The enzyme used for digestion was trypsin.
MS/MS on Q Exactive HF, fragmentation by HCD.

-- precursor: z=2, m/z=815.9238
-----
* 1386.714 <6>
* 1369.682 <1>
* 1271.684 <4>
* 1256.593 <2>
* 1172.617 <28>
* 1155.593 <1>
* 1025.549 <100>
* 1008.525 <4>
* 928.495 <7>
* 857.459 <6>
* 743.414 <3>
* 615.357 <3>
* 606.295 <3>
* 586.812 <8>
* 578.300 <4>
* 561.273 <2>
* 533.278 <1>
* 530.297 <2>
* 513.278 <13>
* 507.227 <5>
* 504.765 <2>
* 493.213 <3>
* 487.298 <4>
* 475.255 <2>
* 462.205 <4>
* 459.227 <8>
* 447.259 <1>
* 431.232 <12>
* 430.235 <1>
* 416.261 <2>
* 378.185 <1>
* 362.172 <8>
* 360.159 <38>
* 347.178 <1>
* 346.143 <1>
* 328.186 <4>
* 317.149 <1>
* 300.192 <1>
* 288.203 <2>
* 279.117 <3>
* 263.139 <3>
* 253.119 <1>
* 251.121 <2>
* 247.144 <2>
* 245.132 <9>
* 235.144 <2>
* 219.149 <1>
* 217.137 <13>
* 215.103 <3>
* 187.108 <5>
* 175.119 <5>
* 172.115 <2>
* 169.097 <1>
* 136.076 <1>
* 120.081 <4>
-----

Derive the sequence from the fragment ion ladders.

Precursor m/z 815.9238, charge 2+, neutral mass 1629.833 Da.

y-ion ladder, read starting at the C-terminus, from H2O plus a proton (19.018):
y1 175.119: +156.101 = R
y2 288.203: +113.084 = L/I
y3 416.261: +128.058 = Q
y4 487.298: +71.037 = A
y5 615.357: +128.059 = Q
y6 743.414: +128.057 = Q
y7 857.459: +114.045 = N
y8 928.495: +71.036 = A
y9 1025.549: +97.054 = P
y10 1172.617: +147.068 = F
y11 1271.684: +99.067 = V
y12 1386.714: +115.030 = D
What is left from the last y ion to MH+: 244.13 = possibly F + P, or L/I + M

b series, N-terminal residue first, counted from a proton (1.007):
b2 245.132: +244.125 = possibly F + P, or L/I + M
b3 360.159: +115.027 = D
b4 459.227: +99.068 = V
b5 606.295: +147.068 = F

Sequence with mass gaps: [244.125]DVFPANQQAQLR. Read L as L or I.

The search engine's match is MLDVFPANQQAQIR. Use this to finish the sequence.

244.125 Da is ML, whose residues add up to 244.125.
The whole peptide comes to 1629.830 Da, against 1629.833 measured.

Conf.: 0.99
Ions assigned:
m/z 120.081: Imm-F
m/z 169.097: int(PA)
m/z 175.119: y1
m/z 187.108: int(DV-CO)
m/z 215.103: int(DV)
m/z 217.137: a2
m/z 219.149: int(VF-CO)
m/z 245.132: b2
m/z 247.144: int(VF)
m/z 288.203: y2
m/z 328.186: int(LDV)
m/z 360.159: b3
m/z 362.172: int(DVF)
m/z 416.261: y3
m/z 431.232: a4
m/z 459.227: b4
m/z 475.255: int(LDVF)
m/z 487.298: y4
m/z 504.765: y9-NH3^2
m/z 513.278: y9^2
m/z 578.300: y10-NH3^2
m/z 586.812: y10^2
m/z 606.295: b5
m/z 615.357: y5
m/z 743.414: y6
m/z 857.459: y7
m/z 928.495: y8
m/z 1008.525: y9-NH3
m/z 1025.549: y9
m/z 1155.593: y10-NH3
m/z 1172.617: y10
m/z 1271.684: y11
m/z 1369.682: y12-NH3
m/z 1386.714: y12